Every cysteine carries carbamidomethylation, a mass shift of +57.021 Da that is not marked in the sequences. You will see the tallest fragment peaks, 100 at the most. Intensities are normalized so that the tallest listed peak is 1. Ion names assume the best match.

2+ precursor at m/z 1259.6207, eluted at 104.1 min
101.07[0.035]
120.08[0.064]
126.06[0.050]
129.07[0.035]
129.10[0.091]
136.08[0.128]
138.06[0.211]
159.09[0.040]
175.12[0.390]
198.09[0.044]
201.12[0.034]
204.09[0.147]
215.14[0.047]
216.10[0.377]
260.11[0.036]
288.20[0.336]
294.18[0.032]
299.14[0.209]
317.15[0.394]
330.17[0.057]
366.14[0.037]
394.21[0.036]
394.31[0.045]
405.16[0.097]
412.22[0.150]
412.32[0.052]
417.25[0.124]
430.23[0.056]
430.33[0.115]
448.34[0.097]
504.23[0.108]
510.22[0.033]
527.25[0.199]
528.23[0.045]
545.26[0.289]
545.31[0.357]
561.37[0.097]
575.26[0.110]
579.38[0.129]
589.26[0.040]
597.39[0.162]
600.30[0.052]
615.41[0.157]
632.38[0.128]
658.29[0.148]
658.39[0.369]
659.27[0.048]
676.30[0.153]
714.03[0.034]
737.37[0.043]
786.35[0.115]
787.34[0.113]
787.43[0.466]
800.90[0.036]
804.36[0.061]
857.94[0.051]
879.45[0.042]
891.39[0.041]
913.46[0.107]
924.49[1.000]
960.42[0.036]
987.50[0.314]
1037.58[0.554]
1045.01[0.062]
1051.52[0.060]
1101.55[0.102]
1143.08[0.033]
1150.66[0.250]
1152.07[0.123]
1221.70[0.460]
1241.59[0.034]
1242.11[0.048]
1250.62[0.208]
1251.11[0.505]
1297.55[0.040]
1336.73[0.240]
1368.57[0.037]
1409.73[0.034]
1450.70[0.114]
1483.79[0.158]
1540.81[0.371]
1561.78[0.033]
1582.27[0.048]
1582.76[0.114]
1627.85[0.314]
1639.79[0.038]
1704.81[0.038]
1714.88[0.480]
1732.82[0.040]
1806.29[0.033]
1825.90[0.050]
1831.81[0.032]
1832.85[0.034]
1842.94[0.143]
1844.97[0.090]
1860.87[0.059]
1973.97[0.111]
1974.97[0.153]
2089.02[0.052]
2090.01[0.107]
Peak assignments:
| m/z | ion |
|---|---|
| 924.49 | y7 |
| 1037.58 | y8 |
| 1251.11 | precursor-NH3^2 |
| 1714.88 | y15 |
| 787.43 | y6 |
| 1221.70 | y10 |
| 317.15 | b3 |
| 175.12 | y1 |
| 216.10 | b2 |
| 1540.81 | y13 |
| 658.39 | y5 |
| 545.31 | y4 |
| 288.20 | y2 |
| 1627.85 | y14 |
| 987.50 | y17^2 |
| 545.26 | b5 |
| 1150.66 | y9 |
| 1336.73 | y11 |
| 299.14 | b3-H2O |
| 1250.62 | precursor-H2O^2 |
| 527.25 | b5-H2O |
| 1483.79 | y12 |
| 1974.97 | y17 M+1 |
| 676.30 | b6 |
| 412.22 | b4-H2O |
| 658.29 | b6-H2O |
| 1842.94 | y16 |
| 417.25 | y3 |
| 1152.07 | y20^2 |
| 786.35 | b7-H2O |
| 787.34 | b7-NH3 |
| 1973.97 | y17 |
| 913.46 | y16-NH3^2 |
| 2090.01 | y18 M+1 |
| 1101.55 | y19^2 |
| 120.08 | imm F |
| 1045.01 | y18^2 |
| 804.36 | b7 |
| 330.17 | TLD internal |
| 430.23 | b4 |
| 2089.02 | y18 |
| 857.94 | y15^2 |
| 659.27 | b6-NH3 |
| 215.14 | TL internal |
| 528.23 | b5-NH3 |
| 198.09 | b2-H2O |
| 891.39 | b8 |
| 1297.55 | b12 |
| 1368.57 | b13 |
| 960.42 | b9-H2O |
| 260.11 | MQ internal |
| 101.07 | imm Q |
| 1143.08 | y20-H2O^2 |
Call: TNTLDMQSSGFDALLHEIQEIR (near certain)
PTMs: none
Formula: C107H172N30O38S
Theoretical neutral mass: 2517.2170 Da
Error: +3.9 ppm
Matched intensity: 76%
Cleavages seen: 20 of 21
Protein match: Transmembrane and coiled-coil domains protein 1 (TMCC1, O94876)
Measured neutral mass: 2517.227 Da
Order not fixed by the main ion series: T1-N2

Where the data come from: Material from Homo sapiens was analysed. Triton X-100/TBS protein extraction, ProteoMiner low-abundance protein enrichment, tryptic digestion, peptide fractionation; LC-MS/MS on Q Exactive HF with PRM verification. Sample details: material: bladder tissue; method: LC-MS/MS, Q Exactive HF. The protein sample was treated with trypsin for digestion. Which fragmentation method? HCD.